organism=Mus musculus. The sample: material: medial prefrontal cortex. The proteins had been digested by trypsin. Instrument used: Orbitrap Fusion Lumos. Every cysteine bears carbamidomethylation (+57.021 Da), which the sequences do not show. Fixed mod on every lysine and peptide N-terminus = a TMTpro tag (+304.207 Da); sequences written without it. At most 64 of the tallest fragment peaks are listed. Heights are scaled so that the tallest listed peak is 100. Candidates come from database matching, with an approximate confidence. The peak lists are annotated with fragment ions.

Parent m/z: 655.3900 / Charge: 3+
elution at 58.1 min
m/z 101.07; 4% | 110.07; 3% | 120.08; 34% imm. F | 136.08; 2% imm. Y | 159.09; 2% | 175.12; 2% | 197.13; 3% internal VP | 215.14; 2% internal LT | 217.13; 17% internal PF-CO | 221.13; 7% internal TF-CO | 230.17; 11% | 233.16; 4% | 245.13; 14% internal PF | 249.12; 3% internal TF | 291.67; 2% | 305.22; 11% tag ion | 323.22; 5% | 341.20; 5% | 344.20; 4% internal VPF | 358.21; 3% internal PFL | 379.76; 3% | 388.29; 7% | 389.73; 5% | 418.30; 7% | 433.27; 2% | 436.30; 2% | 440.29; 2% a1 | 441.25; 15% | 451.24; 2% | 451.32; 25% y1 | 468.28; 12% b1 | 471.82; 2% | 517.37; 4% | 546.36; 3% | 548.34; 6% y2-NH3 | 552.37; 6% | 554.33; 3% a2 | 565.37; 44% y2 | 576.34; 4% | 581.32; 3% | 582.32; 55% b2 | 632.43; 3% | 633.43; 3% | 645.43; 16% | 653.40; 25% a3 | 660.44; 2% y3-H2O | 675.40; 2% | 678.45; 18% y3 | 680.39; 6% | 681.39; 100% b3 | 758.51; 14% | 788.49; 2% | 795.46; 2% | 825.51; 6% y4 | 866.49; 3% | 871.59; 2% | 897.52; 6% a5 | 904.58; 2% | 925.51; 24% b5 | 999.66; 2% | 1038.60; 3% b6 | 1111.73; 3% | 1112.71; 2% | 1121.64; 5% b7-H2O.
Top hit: YNVPFLTFINK
Estimated probability: 99%
Modifications: only the fixed ones
Formula: C83[13C]14H148N16[15N]4O22
Precursor mass error: +2.7 ppm
Intensity explained: 72%
Source protein: Elongation factor G, mitochondrial (Gfm1, Q8K0D5)
Location: 166-176
Probably mixed in: IVQLLAGVADQTK, charge 3, m/z 655.41; its peaks: b2 517.37, y2 552.37, b3 645.43, b4 758.51, y4 795.46, y5 866.49, b5 871.59, b7 999.66